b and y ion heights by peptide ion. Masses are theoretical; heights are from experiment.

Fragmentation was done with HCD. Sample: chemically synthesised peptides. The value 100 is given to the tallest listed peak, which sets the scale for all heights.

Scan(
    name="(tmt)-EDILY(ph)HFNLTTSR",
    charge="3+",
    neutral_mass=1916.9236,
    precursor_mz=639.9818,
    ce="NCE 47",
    MZ=np.array([175.119,262.151,359.213,363.199,464.246,474.240,540.752,577.330,587.324,691.373,700.408,838.442,943.438,975.501]),
    rel=np.array([16.00,4.00,8.00,4.00,8.00,100.00,2.00,7.00,50.98,14.00,37.99,11.00,10.00,3.00]),
    annotation=["y1","y2","b1","y3","y4","b2","b6²⁺","y5","b3","y6","b4","y7","b5","y8"]
)

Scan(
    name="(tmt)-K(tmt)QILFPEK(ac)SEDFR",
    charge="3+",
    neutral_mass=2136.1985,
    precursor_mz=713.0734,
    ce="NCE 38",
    MZ=np.array([175.119,294.218,322.187,358.247,414.789,437.214,471.331,525.249,544.865,566.257,587.428,653.289,657.913,715.487,742.966,823.394,828.571,908.516,941.655,952.437,1049.490,1088.723,1196.558,1309.642]),
    rel=np.array([12.00,7.00,100.00,40.99,60.01,5.00,58.98,7.00,30.00,2.00,5.00,5.00,6.00,6.00,3.00,8.00,7.00,5.00,8.00,5.00,22.00,6.00,7.00,5.00]),
    annotation=["y1","b1²⁺","y2","b2²⁺","b3²⁺","y3","b4²⁺","y8²⁺","b5²⁺","y4","b1","y5","b7²⁺","b2","b8²⁺","y6","b3","b11²⁺","b4","y7","y8","b5","y9","y10"]
)

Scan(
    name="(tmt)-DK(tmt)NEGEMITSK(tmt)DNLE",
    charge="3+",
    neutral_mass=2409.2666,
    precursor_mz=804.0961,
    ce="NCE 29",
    MZ=np.array([148.060,261.145,345.197,408.753,473.274,501.785,566.306,631.826,688.368,733.374,738.892,782.408,847.472,934.504,1018.550,1033.546,1035.552,1131.605,1148.636,1262.645,1279.677,1465.741]),
    rel=np.array([5.06,3.80,30.37,6.33,20.25,12.66,55.71,63.28,39.23,3.80,17.72,100.00,5.06,12.66,5.06,8.86,25.32,6.33,5.06,6.33,6.33,3.80]),
    annotation=["y1","y2","b1","b3²⁺","b4²⁺","b5²⁺","b6²⁺","b7²⁺","b8²⁺","y11²⁺","b9²⁺","b10²⁺","y5","y6","b12²⁺","y14²⁺","y7","b6","y8","b7","y9","y11"]
)